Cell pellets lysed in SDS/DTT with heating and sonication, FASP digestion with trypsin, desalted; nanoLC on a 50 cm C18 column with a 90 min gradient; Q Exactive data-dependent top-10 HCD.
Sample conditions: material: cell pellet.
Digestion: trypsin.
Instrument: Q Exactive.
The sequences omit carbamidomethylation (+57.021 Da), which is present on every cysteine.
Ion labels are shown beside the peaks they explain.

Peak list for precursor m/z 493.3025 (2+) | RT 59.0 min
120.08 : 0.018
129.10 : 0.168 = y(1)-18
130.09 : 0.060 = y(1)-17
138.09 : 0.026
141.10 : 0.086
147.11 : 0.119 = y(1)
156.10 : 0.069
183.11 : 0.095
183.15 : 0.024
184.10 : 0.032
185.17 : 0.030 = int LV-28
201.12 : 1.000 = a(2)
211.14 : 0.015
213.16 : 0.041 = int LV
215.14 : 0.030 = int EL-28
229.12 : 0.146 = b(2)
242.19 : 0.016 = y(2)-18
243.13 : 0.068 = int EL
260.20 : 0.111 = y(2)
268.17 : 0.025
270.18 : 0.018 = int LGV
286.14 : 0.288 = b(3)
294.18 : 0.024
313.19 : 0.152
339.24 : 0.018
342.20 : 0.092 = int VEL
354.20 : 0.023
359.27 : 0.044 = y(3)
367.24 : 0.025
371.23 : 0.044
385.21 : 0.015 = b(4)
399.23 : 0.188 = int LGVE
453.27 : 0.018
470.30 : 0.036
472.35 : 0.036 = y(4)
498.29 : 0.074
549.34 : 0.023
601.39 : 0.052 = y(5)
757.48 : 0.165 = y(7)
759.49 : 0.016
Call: DLGVELVIK, 99%
PTMs: none
Elemental formula: C45H80N10O14
Precursor error: +5.0 ppm
Explained intensity: 76%
Neutral mass: 984.590 Da